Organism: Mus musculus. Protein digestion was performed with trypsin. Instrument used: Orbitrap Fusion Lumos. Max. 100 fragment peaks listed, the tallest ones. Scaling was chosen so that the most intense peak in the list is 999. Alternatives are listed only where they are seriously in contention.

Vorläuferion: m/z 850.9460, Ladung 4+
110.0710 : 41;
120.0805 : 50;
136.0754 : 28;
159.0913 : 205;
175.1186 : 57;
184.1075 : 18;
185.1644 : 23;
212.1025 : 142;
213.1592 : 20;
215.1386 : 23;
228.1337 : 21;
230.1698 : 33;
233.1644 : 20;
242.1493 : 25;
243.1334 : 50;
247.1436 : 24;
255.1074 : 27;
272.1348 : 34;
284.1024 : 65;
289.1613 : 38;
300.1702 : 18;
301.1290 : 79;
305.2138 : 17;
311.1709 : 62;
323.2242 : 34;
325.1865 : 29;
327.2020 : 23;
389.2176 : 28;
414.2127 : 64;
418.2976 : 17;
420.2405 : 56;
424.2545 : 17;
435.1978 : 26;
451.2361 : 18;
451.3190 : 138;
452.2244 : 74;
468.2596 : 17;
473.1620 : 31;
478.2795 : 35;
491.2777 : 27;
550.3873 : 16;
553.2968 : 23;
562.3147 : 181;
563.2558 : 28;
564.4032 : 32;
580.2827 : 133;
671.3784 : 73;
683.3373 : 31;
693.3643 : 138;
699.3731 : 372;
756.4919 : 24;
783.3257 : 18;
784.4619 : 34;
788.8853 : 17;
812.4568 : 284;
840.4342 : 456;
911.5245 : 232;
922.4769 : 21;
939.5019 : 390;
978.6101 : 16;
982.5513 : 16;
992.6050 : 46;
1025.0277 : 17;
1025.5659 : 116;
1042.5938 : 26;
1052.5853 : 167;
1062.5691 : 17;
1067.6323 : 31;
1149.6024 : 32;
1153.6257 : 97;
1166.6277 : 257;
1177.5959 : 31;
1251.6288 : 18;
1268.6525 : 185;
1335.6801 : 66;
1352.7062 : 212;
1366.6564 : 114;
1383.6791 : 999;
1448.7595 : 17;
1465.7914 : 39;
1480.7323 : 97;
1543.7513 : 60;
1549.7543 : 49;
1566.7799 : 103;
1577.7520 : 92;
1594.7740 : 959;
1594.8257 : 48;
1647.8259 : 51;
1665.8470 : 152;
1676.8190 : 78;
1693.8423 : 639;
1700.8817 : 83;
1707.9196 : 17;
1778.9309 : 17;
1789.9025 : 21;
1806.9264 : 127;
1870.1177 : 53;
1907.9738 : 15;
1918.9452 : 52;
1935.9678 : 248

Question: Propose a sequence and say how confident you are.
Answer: [TMTpro]-DAAHLVNQDDPNVLEIWNLVFIQYNR - 0.99

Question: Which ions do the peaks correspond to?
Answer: immonium H 110.0710 | immonium F 120.0805 | immonium Y 136.0754 | immonium W 159.0913 | y1+ 175.1186 | int. PN-CO 184.1075 | int. LV-CO 185.1644 | int. PN 212.1025 | int. LV 213.1592 | int. LE-CO 215.1386 | int. NL 228.1337 | int. IQ 242.1493 | int. LE 243.1334 | int. VF 247.1436 | y2-NH3+ 272.1348 | y2+ 289.1613 | int. IW 300.1702 | int. WN 301.1290 | cleaved tag 305.2138 | int. PNV 311.1709 | int. LVN 327.2020 | int. FIQ 389.2176 | int. IWN 414.2127 | b1+ 420.2405 | int. PNVL 424.2545 | y3-NH3+ 435.1978 | y3+ 452.2244 | int. NQDD 473.1620 | b2+ 491.2777 | int. PNVLE 553.2968 | b3+ 562.3147 | y4-NH3+ 563.2558 | y4+ 580.2827 | a4+ 671.3784 | b10-H2O++ 683.3373 | y5+ 693.3643 | b4+ 699.3731 | a5+ 784.4619 | b12-H2O++ 788.8853 | b5+ 812.4568 | y6+ 840.4342 | b6+ 911.5245 | y7-NH3+ 922.4769 | y7+ 939.5019 | b16++ 1025.0277 | b7+ 1025.5659 | y8+ 1052.5853 | y9-NH3+ 1149.6024 | b8+ 1153.6257 | y9+ 1166.6277 | b9-NH3+ 1251.6288 | b9+ 1268.6525 | y10-NH3+ 1335.6801 | y10+ 1352.7062 | b10-NH3+ 1366.6564 | b10+ 1383.6791 | y11-NH3+ 1448.7595 | y11+ 1465.7914 | b11+ 1480.7323 | a12+ 1566.7799 | b12-NH3+ 1577.7520 | b12+ 1594.7740 | y12+ 1594.8257 | a13+ 1665.8470 | b13-NH3+ 1676.8190 | b13+ 1693.8423 | precursor++ 1700.8817 | y13+ 1707.9196 | a14+ 1778.9309 | b14-NH3+ 1789.9025 | b14+ 1806.9264 | a15+ 1907.9738 | b15-NH3+ 1918.9452 | b15+ 1935.9678

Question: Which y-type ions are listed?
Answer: y1, y2, y3, y4, y5, y6, y7, y8, y9, y10, y11, y12 and y13.

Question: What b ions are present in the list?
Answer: b1, b2, b3, b4, b5, b6, b7, b8, b9, b10, b11, b12, b13, b14, b15 and b16.

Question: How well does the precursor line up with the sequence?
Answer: The deviation from the calculated m/z of 850.9457 is +0.4 ppm.